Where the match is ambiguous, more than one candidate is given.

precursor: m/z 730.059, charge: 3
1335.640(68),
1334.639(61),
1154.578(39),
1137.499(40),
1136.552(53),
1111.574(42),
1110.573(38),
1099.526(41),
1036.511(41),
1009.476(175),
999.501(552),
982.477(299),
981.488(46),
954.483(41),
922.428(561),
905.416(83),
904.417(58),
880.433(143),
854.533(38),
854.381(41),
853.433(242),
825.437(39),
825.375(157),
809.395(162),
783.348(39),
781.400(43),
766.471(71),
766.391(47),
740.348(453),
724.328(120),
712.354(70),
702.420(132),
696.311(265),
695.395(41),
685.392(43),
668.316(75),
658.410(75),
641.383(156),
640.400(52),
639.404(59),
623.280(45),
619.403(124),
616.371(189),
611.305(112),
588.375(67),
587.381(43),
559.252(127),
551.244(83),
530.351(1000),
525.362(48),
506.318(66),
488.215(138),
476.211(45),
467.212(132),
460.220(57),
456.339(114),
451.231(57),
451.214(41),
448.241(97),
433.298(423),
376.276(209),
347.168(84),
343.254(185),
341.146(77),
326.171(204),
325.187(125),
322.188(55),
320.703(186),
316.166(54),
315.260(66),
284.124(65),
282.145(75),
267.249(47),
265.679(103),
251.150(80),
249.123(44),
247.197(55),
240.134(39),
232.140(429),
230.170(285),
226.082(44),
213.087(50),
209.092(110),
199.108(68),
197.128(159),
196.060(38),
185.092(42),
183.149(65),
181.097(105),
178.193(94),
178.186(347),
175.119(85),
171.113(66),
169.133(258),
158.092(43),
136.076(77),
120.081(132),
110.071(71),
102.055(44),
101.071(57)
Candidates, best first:
  (ac)-SNPFAHLAEPLDPVQPGK(tmt) (0.99)
Modifications: acetylation on the N-terminus and a TMT 6/10/11-plex tag on K18 | Molecular formula: C97[13C]4H155N24[15N]O29 | Calculated monoisotopic mass: 2187.1527 Da | Measured neutral mass: 2187.155 Da | Order not shown by the fragments: S1-P3, P10-D12, P13-V14
Peak identities:
101.071	immonium Q
102.055	a1+
110.071	immonium H
120.081	immonium F
226.082	b2-H2O+
230.170	whole tag
265.679	y3++
316.166	internal-PFA
322.188	internal-AHL
325.187	internal-PVQ
326.171	internal-PLD
341.146	b3+
376.276	y1+
433.298	y2+
451.231	internal-HLAE
460.220	a4+
488.215	b4+
530.351	y3+
559.252	b5+
640.400	y4-H2O+
641.383	y4-NH3+
658.410	y4+
668.316	a6+
696.311	b6+
781.400	a7+
809.395	b7+
854.533	y6+
880.433	b8+
1009.476	b9+
1334.639	b12+
1335.640	b12+ isotope

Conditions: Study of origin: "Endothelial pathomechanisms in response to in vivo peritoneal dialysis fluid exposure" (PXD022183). Biological source: Homo sapiens. The peptides come from proteins digested with trypsin. Which instrument and fragmentation? Q Exactive and HCD.